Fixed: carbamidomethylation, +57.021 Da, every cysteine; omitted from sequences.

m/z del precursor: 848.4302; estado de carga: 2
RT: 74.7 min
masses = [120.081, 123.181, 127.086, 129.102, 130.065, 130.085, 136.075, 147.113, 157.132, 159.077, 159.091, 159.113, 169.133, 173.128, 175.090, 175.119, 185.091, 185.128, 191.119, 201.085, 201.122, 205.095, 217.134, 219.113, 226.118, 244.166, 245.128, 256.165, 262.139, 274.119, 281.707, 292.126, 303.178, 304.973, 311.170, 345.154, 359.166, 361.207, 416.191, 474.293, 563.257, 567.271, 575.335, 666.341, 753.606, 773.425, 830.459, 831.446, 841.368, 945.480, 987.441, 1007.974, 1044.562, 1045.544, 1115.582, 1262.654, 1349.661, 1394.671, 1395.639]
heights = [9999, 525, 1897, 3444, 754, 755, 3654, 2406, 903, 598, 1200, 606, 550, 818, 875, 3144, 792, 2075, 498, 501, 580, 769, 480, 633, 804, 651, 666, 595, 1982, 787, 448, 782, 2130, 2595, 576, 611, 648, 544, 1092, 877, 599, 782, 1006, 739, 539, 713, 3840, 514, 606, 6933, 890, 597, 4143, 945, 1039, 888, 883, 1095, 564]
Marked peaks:
imm(F) 120.081
y1-H2O 129.102
y1-NH3 130.085
y1 147.113
internal-AF-CO 191.119
internal-FG 205.095
internal-AF 219.113
y2 262.139
internal-FGS-H2O 274.119
internal-FGS 292.126
y3 361.207
b5-H2O 416.191
y4 474.293
b6-H2O 563.257
y5 575.335
y13-H2O^2+ 666.341
y7 773.425
y8 830.459
y9 945.480
y10 1044.562
y11 1115.582
y12 1262.654
Assignment: AAFGSFAVN(deam)GPTTLVDK, 99%
PTMs: deamidation on N9
Formula: C77H118N18O25
Calculated monoisotopic mass: 1694.8516 Da
Intensity explained: 55%
Cleavages seen: 11 of 16
Protein's organism: Mus musculus
Measured neutral mass: 1694.846 Da

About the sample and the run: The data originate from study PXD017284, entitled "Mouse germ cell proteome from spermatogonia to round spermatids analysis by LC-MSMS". Source species: Mus musculus. Proteomic profiling of mouse male germ cells isolated at nine sub-stages of spermatogenesis, from spermatogonia through meiosis to round spermatids. Each sample's peptides were split into five high-pH fractions and each fraction was analysed three times. Sample conditions: material: male germ cells; fraction: fraction 3. Enzyme: trypsin. Tandem mass spectra were obtained on Q Exactive HF by means of HCD fragmentation.